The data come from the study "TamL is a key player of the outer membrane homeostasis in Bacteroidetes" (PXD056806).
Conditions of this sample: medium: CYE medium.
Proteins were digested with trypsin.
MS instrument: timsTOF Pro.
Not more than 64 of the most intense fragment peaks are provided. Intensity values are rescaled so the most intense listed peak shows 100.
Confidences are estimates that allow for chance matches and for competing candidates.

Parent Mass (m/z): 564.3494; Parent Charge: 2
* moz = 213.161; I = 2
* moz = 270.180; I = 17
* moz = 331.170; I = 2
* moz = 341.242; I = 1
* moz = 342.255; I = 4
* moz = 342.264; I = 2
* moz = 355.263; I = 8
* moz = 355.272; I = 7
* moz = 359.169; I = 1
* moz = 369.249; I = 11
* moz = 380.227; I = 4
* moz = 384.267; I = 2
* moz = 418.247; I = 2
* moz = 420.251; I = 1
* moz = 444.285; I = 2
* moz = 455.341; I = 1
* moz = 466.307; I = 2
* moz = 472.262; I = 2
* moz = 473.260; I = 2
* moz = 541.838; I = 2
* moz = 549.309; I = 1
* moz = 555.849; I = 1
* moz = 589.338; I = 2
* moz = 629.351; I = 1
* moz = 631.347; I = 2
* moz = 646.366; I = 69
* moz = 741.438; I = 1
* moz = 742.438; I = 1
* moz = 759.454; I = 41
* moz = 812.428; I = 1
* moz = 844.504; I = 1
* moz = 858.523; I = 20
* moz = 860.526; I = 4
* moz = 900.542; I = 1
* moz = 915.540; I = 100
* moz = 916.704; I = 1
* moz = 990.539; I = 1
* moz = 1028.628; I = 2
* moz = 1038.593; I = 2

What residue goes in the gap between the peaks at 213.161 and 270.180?
The gap comes to 57.019. The residue that fits is glycine (G), residue mass 57.021.

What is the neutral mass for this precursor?
1126.684 Da [(m/z − 1.00728) × 2].

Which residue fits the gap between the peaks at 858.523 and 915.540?
A difference of 57.017 is observed; it matches glycine (G), residue mass 57.021.

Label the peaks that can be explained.
549.309 is y4, 646.366 is y5, 759.454 is y6, 380.227 is y6²⁺, 858.523 is y7, 915.540 is y8, 1028.628 is y9, 213.161 is b2, 270.180 is b3, 369.249 is b4, 418.247 is y3-NH3, 629.351 is y5-NH3, 742.438 is y6-NH3, 359.169 is int PNF

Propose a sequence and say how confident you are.
VIGVLPNFLR
ID confidence: 0.99